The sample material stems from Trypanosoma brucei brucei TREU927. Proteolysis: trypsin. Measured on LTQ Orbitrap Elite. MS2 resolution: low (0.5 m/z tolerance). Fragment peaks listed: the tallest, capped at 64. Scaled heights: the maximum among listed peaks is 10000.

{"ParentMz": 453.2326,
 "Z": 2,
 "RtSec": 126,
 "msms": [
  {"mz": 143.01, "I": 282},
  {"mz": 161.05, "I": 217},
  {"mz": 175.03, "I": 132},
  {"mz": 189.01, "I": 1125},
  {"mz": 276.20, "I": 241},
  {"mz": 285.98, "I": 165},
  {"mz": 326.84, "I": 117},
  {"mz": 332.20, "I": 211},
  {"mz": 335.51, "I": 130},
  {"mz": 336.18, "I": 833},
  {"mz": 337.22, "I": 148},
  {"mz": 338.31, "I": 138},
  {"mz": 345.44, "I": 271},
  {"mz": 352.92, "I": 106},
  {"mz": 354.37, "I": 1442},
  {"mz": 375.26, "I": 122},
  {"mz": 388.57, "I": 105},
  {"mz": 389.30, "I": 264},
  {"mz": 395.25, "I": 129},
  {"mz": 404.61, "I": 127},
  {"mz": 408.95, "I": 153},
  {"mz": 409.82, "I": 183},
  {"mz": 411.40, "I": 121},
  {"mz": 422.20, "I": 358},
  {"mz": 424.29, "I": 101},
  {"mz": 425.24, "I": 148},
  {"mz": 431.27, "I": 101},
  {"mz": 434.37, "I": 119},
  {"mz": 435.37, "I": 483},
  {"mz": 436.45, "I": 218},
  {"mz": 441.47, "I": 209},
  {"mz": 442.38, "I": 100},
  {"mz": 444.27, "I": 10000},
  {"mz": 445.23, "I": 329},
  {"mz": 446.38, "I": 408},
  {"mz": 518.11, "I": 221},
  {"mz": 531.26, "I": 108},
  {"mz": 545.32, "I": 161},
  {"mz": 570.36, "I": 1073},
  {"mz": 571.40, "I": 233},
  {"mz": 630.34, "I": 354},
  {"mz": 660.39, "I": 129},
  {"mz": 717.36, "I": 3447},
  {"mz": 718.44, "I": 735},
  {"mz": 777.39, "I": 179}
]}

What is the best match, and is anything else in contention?
- STGDVAVEK	99%

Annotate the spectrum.
444.27 (prec-18^2); 717.36 (y7); 189.01 (b2); 718.44 (y7 iso1); 446.38 (y4); 630.34 (b7); 276.20 (y2); 161.05 (a2)

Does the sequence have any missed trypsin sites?
None present.

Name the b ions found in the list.
b2 and b7.